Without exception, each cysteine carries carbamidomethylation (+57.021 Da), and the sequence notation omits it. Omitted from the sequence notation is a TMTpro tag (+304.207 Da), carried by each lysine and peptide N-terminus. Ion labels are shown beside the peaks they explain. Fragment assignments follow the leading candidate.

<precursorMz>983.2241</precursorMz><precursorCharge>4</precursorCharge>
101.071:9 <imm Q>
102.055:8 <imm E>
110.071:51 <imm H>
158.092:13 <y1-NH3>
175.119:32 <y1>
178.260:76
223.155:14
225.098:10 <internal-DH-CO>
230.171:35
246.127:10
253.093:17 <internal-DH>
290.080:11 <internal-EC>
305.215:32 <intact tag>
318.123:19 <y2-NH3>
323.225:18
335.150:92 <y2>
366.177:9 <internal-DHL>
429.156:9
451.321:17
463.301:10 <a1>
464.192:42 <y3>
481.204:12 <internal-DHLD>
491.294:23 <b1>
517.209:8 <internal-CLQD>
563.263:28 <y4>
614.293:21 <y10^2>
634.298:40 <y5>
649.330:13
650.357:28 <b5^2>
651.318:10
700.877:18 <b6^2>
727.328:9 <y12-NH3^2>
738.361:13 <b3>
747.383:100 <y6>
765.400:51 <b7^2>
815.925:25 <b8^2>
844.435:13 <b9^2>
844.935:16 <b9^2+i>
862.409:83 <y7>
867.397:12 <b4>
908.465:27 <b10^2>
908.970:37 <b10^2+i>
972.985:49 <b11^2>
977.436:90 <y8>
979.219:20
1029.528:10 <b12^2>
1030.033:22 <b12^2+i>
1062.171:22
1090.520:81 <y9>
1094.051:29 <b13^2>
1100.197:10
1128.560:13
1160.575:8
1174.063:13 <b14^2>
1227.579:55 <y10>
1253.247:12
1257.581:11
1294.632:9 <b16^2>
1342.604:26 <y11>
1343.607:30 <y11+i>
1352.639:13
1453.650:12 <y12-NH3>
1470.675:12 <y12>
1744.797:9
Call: WCSEKTETGQELECLQDHLDDLAVECR 0.99
PTMs: only the fixed ones; Molecular formula: C152[13C]14H263N41[15N]4O58S3; Theoretical neutral mass: 3928.8527 Da; Matched intensity: 81%; Bonds covered: 25 of 26; Species: Mus musculus; Observed mass: 3928.867 Da; Order taken from the database: C2-S3

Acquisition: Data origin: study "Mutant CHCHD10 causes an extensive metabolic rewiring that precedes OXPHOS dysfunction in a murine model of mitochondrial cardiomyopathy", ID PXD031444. The sample derives from Mus musculus. Sample details: material: heart. Digestion of the proteins employed trypsin. MS/MS on Orbitrap Fusion Lumos, fragmentation by HCD.